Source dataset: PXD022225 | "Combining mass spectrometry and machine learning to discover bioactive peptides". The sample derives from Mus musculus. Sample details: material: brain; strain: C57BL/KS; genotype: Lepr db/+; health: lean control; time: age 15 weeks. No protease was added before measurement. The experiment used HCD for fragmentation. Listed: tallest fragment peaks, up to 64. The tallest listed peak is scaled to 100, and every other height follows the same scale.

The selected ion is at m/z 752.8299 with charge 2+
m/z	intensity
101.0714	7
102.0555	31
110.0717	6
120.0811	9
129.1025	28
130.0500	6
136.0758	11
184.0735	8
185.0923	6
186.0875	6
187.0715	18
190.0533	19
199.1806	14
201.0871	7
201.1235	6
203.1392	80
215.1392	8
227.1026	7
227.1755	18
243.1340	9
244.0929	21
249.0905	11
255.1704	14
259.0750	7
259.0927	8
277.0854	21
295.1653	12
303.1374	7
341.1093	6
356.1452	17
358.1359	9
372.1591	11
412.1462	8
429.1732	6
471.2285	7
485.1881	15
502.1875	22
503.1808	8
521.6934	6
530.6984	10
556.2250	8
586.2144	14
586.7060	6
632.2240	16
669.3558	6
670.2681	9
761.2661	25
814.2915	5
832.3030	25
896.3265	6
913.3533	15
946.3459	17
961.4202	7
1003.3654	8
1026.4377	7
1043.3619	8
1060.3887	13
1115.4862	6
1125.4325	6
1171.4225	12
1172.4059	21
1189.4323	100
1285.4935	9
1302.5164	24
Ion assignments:
102.0555 immonium E
186.0875 int. AN
187.0715 int. GE
199.1806 int. IL-CO
201.0871 int. EA
203.1392 y2
215.1392 int. EI-CO
227.1026 int. EP
227.1755 int. IL
243.1340 int. EI
244.0929 int. GGE
249.0905 a2
259.0750 b2-H2O
259.0927 int. EE
277.0854 b2
356.1452 int. EPE
358.1359 int. NGGE
485.1881 int. EPEE
503.1808 b4
556.2250 int. PEEEA
632.2240 b5
670.2681 int. PEEEAN
761.2661 b6
814.2915 b7-H2O
832.3030 b7
946.3459 b8
1003.3654 b9
1043.3619 b10-NH3
1060.3887 b10
1125.4325 b11-CH4SO
1171.4225 b11-H2O
1172.4059 b11-NH3
1189.4323 b11
1285.4935 b12-NH3
1302.5164 b12
Suggested sequence: M[Oxidation]EPEEEANGGEILA - secure
Elemental formula: C61H97N15O27S
Precursor error: +3.5 ppm
Backbone bonds with an ion: 10 of 13
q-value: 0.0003
Residues the ladder does not order: M1-E2, P3-E4, L13-A14